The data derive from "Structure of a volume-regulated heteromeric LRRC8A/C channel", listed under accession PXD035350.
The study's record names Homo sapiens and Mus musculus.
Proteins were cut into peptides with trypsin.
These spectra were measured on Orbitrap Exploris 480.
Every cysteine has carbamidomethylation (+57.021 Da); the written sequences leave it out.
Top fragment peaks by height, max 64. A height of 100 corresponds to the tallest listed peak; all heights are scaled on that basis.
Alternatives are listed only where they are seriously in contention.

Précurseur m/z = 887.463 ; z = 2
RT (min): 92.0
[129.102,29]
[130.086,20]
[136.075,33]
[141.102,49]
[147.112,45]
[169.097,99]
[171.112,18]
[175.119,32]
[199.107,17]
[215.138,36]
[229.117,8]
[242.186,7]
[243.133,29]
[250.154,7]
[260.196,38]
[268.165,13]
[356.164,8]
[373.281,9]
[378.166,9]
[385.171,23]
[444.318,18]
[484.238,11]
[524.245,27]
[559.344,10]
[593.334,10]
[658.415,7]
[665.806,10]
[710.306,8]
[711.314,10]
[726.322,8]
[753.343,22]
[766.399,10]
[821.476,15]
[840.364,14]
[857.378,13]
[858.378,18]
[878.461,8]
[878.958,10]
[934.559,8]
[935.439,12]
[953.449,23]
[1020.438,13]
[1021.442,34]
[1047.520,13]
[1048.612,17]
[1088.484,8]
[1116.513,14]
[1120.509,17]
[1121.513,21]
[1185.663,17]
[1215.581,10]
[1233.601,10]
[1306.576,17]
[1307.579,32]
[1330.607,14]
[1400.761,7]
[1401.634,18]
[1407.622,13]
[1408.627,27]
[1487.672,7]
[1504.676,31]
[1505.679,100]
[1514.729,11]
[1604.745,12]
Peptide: EIMSQHNIYVDALLK
Estimated probability: 0.99
Modifications: none
Theoretical neutral mass: 1772.9131 Da
Intensity explained: 41%
Bonds covered: 12 of 14
Measured neutral mass: 1772.911 Da
Fragment assignments: y1-H2O at 129.10 | y1-NH3 at 130.09 | immonium Y at 136.08 | y1 at 147.11 | a2 at 215.14 | y2-H2O at 242.19 | b2 at 243.13 | y2 at 260.20 | b3-H2O at 356.16 | y3 at 373.28 | internal YVD at 378.17 | y4 at 444.32 | y5 at 559.34 | y10++ at 593.33 | y6 at 658.42 | b11++ at 665.81 | b6 at 726.32 | y13++ at 766.40 | y7 at 821.48 | b7 at 840.36 | parent-H2O++ at 878.46 | parent-H2O++ isotope at 878.96 | y8 at 934.56 | b8-H2O at 935.44 | b8 at 953.45 | b9 at 1116.51 | y10 at 1185.66 | b10 at 1215.58 | b11 at 1330.61 | y12 at 1400.76 | b12 at 1401.63 | b13 at 1514.73
Probably co-isolated: APVPTGEVYFADSFDR (2+, m/z 885.92): b2 at 169.10 | y1 at 175.12 | b3 at 268.17 | y4 at 524.25 | y6 at 710.31 | y7 at 857.38 | y8 at 1020.44